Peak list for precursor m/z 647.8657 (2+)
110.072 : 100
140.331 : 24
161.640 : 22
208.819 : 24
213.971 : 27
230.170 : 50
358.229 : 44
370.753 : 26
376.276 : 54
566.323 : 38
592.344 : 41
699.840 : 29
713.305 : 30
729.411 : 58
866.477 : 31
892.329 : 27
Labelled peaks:
376.276: y1 +K[+229.1629]
592.344: y3 +TD
729.411: y4 +H
866.477: y5 +H
358.229: b1 +[+229.1629]-Q
566.323: b3 +AH
110.072: immonium H
230.170: whole tag
Candidate: [+229.1629]-QAHHTDK[+229.1629]
Match confidence: secure
Chemical formula: C50[13C]8H93N15[15N]2O16; Mass error: -2.1 ppm; Backbone bonds with an ion: 5 of 6; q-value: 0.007; Measured neutral mass: 1293.717 Da

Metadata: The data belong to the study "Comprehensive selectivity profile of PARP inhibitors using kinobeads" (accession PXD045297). Biological source: Homo sapiens. Kinobeads competition pull-down with PARP inhibitors (olaparib, talazoparib, niraparib) in a lysate mix of human cell lines and placenta, in a 9-point dose-response with TMT quantification. The aim is to find kinase off-targets of each inhibitor. Sample details: material: lysate mix of HEK293, K-562, HepG2 cells and placenta; method: kinobeads pull-down, TMT labelled. For digestion, trypsin was used.